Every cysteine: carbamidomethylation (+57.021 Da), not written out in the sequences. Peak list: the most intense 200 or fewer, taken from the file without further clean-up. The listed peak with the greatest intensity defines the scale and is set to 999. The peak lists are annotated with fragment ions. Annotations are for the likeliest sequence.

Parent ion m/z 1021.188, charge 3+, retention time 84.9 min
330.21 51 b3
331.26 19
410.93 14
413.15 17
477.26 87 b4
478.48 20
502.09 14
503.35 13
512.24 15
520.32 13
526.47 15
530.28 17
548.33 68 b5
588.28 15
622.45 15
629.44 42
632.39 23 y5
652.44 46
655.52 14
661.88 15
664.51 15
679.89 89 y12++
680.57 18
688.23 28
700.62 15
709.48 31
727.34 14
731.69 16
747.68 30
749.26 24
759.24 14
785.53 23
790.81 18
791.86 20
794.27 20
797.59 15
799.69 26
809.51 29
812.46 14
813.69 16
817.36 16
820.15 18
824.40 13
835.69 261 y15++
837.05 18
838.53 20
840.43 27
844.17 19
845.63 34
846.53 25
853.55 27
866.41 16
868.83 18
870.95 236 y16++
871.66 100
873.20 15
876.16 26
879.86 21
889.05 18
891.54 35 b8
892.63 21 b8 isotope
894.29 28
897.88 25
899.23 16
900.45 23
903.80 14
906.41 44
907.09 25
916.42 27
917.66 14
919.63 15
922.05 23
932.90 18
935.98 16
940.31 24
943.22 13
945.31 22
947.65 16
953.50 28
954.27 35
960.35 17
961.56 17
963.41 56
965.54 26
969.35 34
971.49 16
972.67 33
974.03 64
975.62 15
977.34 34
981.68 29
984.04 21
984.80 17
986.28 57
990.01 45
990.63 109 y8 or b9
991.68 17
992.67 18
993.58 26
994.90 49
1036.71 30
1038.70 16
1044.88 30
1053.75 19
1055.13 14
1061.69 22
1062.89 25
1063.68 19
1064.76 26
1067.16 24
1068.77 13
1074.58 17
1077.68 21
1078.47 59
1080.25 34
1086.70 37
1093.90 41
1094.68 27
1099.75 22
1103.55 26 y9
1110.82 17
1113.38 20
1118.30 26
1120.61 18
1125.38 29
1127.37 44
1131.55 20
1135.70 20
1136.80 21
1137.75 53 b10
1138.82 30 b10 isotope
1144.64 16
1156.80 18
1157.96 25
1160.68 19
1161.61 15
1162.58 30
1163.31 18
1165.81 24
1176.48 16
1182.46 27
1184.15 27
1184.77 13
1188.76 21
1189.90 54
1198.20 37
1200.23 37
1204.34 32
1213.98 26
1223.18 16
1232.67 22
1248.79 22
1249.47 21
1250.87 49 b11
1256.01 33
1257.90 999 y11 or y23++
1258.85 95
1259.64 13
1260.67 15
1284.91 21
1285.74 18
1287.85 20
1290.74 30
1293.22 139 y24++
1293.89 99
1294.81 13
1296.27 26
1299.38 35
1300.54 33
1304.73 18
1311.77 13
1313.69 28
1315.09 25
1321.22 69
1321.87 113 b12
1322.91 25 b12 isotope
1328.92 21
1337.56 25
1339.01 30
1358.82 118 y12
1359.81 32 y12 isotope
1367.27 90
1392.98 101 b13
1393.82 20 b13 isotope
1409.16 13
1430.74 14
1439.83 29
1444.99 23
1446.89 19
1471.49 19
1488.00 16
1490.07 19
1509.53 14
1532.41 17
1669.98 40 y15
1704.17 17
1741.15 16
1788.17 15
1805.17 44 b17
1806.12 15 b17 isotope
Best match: [Formyl]-TAEFAPFVVFIAAPTITPGLNEDESLQR, probability 0.90
Modified residues: formylation on the N-terminus
Formula: C140H213N33O44
Calculated mass: 3060.5444 Da
Cleavages seen: 12 of 27
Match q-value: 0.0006
Observed mass: 3060.542 Da

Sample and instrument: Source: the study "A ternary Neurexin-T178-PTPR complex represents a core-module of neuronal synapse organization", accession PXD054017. The study covers Mus musculus and Rattus norvegicus. Sample details: material: brain membrane fraction; treatment: affinity purification with anti-RTN4R; method: Orbitrap Elite, CID top10. Protease for the digest: trypsin. Fragment m/z values are accurate only to about 0.5.